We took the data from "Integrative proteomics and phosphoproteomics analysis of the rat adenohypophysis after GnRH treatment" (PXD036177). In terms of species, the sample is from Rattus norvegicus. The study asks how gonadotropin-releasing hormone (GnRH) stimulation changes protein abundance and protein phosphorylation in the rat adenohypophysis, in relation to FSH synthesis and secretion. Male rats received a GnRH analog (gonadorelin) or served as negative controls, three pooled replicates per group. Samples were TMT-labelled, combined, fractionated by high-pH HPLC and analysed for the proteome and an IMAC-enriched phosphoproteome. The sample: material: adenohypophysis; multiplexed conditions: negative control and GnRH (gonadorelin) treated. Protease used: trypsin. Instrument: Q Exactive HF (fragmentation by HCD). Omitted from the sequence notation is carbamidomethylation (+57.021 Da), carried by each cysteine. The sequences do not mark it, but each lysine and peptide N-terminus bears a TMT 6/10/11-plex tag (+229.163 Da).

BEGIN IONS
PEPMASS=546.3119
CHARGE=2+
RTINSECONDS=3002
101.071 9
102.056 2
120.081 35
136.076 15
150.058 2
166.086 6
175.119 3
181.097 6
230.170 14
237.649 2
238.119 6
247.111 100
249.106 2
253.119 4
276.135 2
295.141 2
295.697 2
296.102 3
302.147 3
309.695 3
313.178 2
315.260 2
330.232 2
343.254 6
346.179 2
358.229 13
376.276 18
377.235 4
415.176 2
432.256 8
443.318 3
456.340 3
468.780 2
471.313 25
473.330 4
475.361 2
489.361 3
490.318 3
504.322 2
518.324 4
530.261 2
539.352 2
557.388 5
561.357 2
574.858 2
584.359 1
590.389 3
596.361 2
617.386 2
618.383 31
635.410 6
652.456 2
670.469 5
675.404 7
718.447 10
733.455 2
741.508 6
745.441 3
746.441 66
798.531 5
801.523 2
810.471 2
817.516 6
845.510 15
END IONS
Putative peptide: QLFQVPM
Match confidence: fairly confident, 95%
Modified residues: only the fixed ones; Calculated monoisotopic mass: 1090.6048 Da; Cleavages seen: 6 of 6; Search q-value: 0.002; Precursor neutral mass: 1090.609 Da; Termini: one end was not made by the enzyme
Fragment annotation: {"150.058": "y1", "247.111": "y2", "346.179": "y3", "358.229": "b1", "471.313": "b2", "618.383": "b3", "746.441": "b4", "845.510": "b5", "330.232": "a1", "443.318": "a2", "590.389": "a3", "718.447": "a4", "817.516": "a5", "276.135": "internal-FQ", "101.071": "imm. Q", "120.081": "imm. F", "230.170": "whole tag"}